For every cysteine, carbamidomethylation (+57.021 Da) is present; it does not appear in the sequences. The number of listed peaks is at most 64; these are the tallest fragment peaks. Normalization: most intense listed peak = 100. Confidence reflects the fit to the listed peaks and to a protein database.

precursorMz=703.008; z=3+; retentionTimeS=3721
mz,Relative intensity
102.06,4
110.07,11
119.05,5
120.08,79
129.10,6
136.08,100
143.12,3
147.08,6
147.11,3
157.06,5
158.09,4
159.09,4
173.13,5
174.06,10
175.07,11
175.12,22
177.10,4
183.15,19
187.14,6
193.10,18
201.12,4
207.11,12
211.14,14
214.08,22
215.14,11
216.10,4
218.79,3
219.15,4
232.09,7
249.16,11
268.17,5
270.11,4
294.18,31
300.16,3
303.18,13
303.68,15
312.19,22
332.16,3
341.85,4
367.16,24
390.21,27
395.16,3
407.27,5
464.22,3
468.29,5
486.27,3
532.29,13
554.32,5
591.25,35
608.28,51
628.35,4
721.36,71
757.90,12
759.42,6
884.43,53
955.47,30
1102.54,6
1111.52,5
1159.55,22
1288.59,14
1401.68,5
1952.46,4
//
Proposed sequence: SSGYPLTIEGFAYLW[+31.9898]SGAR (good)
Cleavages seen: 14 of 18
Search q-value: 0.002
Assigned peaks: 175.12 = y1 | 303.18 = y3 | 390.21 = y4 | 608.28 = y5 | 721.36 = y6 | 884.43 = y7 | 955.47 = y8 | 1102.54 = y9 | 1159.55 = y10 | 1288.59 = y11 | 1401.68 = y12 | 175.07 = b2 | 232.09 = b3 | 395.16 = b4 | 158.09 = y1-17 | 591.25 = y5-17 | 157.06 = b2-18 | 214.08 = b3-18 | 147.08 = a2 | 367.16 = a4 | 183.15 = int. PL-28 | 187.14 = int. LT-28 | 211.14 = int. PL | 215.14 = int. LT | 216.10 = int. SGA | 294.18 = int. PLT-18 | 300.16 = int. IEG | 312.19 = int. PLT | 332.16 = int. LW[+31.9898] | 554.32 = int. PLTIE | 102.06 = E immonium | 120.08 = F immonium | 136.08 = Y immonium | 159.09 = W immonium

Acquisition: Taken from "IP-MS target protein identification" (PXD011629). Recorded for this sample: material: SDS-PAGE gel band of immunoprecipitate; treatment: immunoprecipitation with monoclonal antibody; extract: antibody pull-down, in-gel digest. The peptides come from proteins digested with trypsin. MS/MS fragmentation: HCD.